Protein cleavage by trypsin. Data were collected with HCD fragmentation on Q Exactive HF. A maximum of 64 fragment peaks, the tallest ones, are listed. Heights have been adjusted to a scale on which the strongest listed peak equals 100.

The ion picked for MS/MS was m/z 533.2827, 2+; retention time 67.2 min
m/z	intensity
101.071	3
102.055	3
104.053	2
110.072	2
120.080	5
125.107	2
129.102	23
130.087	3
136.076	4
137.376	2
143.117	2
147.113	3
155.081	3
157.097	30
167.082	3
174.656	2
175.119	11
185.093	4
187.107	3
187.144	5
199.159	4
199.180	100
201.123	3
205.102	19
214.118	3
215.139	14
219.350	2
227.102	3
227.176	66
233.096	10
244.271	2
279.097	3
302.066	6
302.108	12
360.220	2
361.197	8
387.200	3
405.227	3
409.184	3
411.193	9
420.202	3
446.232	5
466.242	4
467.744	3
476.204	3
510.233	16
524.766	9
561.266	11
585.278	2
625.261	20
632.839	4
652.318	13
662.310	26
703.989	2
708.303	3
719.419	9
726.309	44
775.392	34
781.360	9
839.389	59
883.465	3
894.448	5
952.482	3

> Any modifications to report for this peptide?
Yes, the peptide carries oxidation on M8.

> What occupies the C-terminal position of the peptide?
Arginine [R].

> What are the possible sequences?
LLLTDTSM(+15.99)R [firm]

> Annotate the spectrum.
175.119 → y1
409.184 → y3
510.233 → y4
625.261 → y5
726.309 → y6
839.389 → y7
420.202 → y7++
952.482 → y8
227.176 → b2
446.232 → y4-CH4SO
561.266 → y5-CH4SO
662.310 → y6-CH4SO
708.303 → y6-H2O
775.392 → y7-CH4SO
411.193 → y7-H2O++
467.744 → y8-H2O++
199.180 → a2
524.766 → precursor-NH3++
187.144 → internal-LT-CO
215.139 → internal-LT
104.053 → imm(M)

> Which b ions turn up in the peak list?
b2.

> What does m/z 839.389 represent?
The peak at m/z 839.389 is assigned to y7, which represents the last 7 residues (LTDTSMR), charge 1+.

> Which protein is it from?
Pyruvate carboxylase (BSQ49_07335, A0A3Q8CDK1, Liquorilactobacillus hordei), residues 527 to 535.

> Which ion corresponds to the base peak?
The annotation at m/z 199.180 is a2, which stands for the first 2 residues (LL), charge 1+, minus CO.